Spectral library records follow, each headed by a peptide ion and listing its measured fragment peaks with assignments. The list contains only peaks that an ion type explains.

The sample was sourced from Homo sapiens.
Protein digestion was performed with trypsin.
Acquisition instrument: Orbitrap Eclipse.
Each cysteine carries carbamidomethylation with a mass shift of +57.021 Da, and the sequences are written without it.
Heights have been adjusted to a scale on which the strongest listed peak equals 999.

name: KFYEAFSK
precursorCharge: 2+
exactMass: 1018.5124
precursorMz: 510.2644
ProductMz;INTENSITY;label
84.081;436;immonium K-NH3
120.081;251;immonium F
129.102;939;y1-H2O
130.087;197;y1-NH3
136.076;172;immonium Y
147.113;205;y1
216.135;92;y2-H2O
234.144;194;y2
276.170;108;b2
381.216;160;y3
452.248;236;y4
501.754;306;p-NH3++
581.294;160;y5
744.359;792;y6
786.378;110;b6
873.413;108;b7
891.429;999;y7
How sure: secure, 99%

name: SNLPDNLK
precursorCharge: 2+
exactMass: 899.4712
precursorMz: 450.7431
ProductMz;INTENSITY;label
86.096;893;immonium L/I
129.101;304;y1-H2O
130.086;207;y1-NH3
147.112;173;y1
185.056;122;b2-NH3
202.081;999;b2
374.238;188;y3
489.270;210;y4
586.319;929;y5
699.405;178;y6
How sure: secure, 99%